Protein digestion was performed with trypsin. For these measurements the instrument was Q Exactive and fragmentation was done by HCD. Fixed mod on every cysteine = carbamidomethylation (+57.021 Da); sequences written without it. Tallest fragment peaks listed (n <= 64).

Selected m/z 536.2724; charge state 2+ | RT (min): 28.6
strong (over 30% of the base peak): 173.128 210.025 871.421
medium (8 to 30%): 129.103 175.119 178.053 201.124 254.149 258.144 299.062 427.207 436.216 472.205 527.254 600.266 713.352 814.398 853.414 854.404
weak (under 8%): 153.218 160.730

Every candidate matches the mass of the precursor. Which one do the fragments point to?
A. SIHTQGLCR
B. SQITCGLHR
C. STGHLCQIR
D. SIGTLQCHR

D, namely SIGTLQCHR. Match counts for b and y ions: 4 for A, 1 for B, 1 for C and 9 for D.

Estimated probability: 99%
Assignments:
173.128: a2
175.119: y1
201.124: b2
258.144: b3
427.207: y7-H2O 2+
436.216: y7 2+
472.205: y3
600.266: y4
713.352: y5
814.398: y6
853.414: y7-H2O
854.404: y7-NH3
871.421: y7